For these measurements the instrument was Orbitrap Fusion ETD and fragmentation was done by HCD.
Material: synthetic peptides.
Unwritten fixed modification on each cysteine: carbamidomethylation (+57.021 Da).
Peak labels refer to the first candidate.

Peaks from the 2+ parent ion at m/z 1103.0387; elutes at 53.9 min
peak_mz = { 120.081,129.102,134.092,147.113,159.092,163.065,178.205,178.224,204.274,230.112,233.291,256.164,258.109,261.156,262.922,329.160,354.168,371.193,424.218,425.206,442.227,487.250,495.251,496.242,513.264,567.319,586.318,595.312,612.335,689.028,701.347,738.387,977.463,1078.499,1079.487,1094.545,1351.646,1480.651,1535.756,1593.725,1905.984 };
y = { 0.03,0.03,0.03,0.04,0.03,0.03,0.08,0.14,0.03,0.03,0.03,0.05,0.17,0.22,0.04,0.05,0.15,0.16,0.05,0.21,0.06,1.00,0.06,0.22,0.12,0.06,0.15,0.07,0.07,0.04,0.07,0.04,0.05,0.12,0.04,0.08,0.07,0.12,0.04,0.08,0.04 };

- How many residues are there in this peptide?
  Length: 19 residues.

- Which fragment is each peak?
  487.25,y4
261.16,y2
496.24,b5-NH3
425.21,b4-NH3
258.11,b2
371.19,b3
354.17,b3-NH3
586.32,y5
513.26,b5
1078.50,y9
1480.65,y12
1593.73,y13
1094.55,p-NH3²⁺
701.35,y6
612.34,b6
595.31,b6-NH3
1351.65,y11
442.23,b4
495.25,b5-H2O
977.46,y8
256.16,int. LAA
424.22,b4-H2O
147.11,y1
1079.49,y9 iso1
230.11,a2
129.10,y1-H2O
120.08,Imm-F

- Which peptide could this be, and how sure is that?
  QELAAVLECLTFEDVPENK [confident]

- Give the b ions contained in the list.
  b2, b3, b4, b5 and b6.

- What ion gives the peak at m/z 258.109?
  At m/z 258.109 the ion is b2, which denotes the first 2 residues (QE), charge 1+.

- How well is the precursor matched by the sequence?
  Theoretical m/z = 1103.0408, thus error = -1.9 ppm.